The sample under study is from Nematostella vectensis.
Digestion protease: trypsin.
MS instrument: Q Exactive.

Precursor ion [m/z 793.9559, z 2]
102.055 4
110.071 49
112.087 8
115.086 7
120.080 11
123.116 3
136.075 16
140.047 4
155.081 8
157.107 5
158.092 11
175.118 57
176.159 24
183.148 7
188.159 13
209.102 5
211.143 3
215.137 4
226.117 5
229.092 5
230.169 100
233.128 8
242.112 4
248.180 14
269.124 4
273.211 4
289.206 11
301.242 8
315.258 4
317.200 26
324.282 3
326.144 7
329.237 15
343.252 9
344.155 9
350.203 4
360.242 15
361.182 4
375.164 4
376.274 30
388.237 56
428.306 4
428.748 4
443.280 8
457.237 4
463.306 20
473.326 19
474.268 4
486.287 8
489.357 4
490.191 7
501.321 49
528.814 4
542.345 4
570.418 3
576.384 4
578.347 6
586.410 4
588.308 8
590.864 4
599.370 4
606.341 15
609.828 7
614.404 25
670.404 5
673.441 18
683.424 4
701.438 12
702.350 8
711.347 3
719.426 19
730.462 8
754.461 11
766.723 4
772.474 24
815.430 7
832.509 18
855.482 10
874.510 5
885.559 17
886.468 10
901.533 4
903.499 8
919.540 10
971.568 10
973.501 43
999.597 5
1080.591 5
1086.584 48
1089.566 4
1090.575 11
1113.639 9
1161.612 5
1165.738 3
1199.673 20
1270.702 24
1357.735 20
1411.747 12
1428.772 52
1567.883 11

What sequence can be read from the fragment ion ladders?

Converting the precursor at m/z 793.9559 (2+) to neutral mass gives 1585.897 Da.

Take water plus a proton (19.018) as the start and read the y series from the C-terminus:
y1 175.118: +156.100 = R
y? 361.182: +186.064 = maybe W, or A + D, or E + G; order not shown
y? 474.268: +113.086 = L/I
y? 588.308: +114.040 = a mass that would fit N, or G + G
y? 702.350: +114.042 = N
y? 815.430: +113.080 = L/I
y? 886.468: +71.038 = A
y? 973.501: +87.033 = S
y? 1086.584: +113.083 = L/I
y? 1199.673: +113.089 = L/I
y? 1270.702: +71.029 = A
From the final y ion to the whole peptide (MH+): 316.20 = S with the terminal +229.16

b ions read from the N-terminal end; the starting point is a proton (1.007):
b1 317.200: +316.193 = S with the terminal +229.16
b2 388.237: +71.037 = A
b3 501.321: +113.084 = L/I
b4 614.404: +113.083 = L/I
b5 701.438: +87.034 = S
b6 772.474: +71.036 = A
b7 885.559: +113.085 = L/I
b8 999.597: +114.038 = N
b? 1113.639: +114.042 = a mass that would fit N, or G + G

These steps get as far as (+229.16)-SALLSALN[114.042]L[186.064]R, leaving the gaps open. L is written for L/I.

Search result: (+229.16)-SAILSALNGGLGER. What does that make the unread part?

GG weighs 114.043, for the gap of 114.042.
GE weighs 186.064, for the gap of 186.064.
Whole peptide: calculated 1585.899 Da, measured 1585.897.

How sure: 99%
Fragment assignments: 102.055 E immonium | 112.087 R-17 immonium | 157.107 y1-18 | 158.092 y1-17 | 175.118 y1 | 229.092 internal-NGG | 230.169 intact tag | 289.206 a1 | 317.200 b1 | 344.155 y3-17 | 360.242 a2 | 361.182 y3 | 388.237 b2 | 457.237 y4-17 | 473.326 a3 | 474.268 y4 | 501.321 b3 | 586.410 a4 | 588.308 y6 | 614.404 b4 | 673.441 a5 | 683.424 b5-18 | 701.438 b5 | 702.350 y7 | 754.461 b6-18 | 772.474 b6 | 815.430 y8 | 885.559 b7 | 886.468 y9 | 973.501 y10 | 999.597 b8 | 1086.584 y11 | 1113.639 b10 | 1199.673 y12 | 1270.702 y13